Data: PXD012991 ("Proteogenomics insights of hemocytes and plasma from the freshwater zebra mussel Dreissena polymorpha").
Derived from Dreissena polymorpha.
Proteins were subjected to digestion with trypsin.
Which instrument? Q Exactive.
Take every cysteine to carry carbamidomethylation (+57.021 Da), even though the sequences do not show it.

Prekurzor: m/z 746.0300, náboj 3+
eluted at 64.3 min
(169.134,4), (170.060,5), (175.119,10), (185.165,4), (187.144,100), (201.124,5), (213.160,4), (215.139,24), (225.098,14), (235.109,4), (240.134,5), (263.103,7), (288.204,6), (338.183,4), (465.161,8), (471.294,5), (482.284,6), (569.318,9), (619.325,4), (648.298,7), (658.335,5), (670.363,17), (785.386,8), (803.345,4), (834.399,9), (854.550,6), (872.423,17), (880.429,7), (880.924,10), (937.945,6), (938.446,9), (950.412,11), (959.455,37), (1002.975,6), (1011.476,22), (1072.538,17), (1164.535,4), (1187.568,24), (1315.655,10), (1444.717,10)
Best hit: TLFN[Deamidated]SDIEKDISSDTSGHLR
Certainty: high, 95%
Mods: deamidation on N4
Theoretical neutral mass: 2235.0655 Da
Mass error: +1.2 ppm
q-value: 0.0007
From protein: Annexin (DPMN_098065, A0A9D4R6A9)
Observed mass: 2235.068 Da
Fragment assignments: {"175.119": "y1 +R", "288.204": "y2 +L", "482.284": "y4 +GH", "569.318": "y5 +S", "670.363": "y6 +T", "785.386": "y7 +D", "872.423": "y8 +S", "959.455": "y9 +S", "1072.538": "y10 +I", "1187.568": "y11 +D", "1315.655": "y12 +K", "658.335": "y12++", "1444.717": "y13 +E", "880.429": "y16++ +SDI", "937.945": "y17++ +N[Deamidated]", "1011.476": "y18++ +F", "215.139": "b2 +TL", "1164.535": "b10", "187.144": "a2", "201.124": "IS internal", "235.109": "FN[Deamidated]-CO internal", "263.103": "FN[Deamidated] internal", "465.161": "FN[Deamidated]SD internal", "880.924": "y16++ isotope", "938.446": "y17++ isotope"}